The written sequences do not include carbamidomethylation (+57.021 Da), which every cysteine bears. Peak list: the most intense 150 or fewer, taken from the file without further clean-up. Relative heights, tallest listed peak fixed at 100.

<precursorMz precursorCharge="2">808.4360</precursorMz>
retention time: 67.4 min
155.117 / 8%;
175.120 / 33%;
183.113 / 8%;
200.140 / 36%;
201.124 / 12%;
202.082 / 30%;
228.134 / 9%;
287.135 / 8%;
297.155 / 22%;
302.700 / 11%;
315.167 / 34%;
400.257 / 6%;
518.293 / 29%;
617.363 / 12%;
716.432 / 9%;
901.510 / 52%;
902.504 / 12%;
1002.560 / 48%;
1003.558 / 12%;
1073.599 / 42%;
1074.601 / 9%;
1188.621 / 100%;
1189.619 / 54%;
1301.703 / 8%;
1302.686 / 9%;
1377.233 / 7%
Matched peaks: 175.120 [y1]; 518.293 [y4]; 617.363 [y5]; 716.432 [y6]; 901.510 [y8]; 1002.560 [y9]; 1073.599 [y10]; 1188.621 [y11]; 1301.703 [y12]; 201.124 [b2]; 315.167 [b3]; 287.135 [y2-NH3]; 183.113 [b2-H2O]; 297.155 [b3-H2O]; 200.140 [internal NI-CO]; 202.082 [internal SN]; 228.134 [internal NI]; 1003.558 [y9 isotope]; 1074.601 [y10 isotope]; 1189.619 [y11 isotope]
Proposed sequence: ISNIDATGQVVTLER [99%]
PTMs: none | Error: -0.2 ppm | Explained intensity: 91% | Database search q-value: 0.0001 | Residues the ladder does not order: I1-S2, G8-Q9, T12-E14

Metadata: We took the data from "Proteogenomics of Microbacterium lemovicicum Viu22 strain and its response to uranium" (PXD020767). The biological source of the sample is Microbacterium sp. LEw-1055. Protease used: trypsin. Acquired on Q Exactive HF.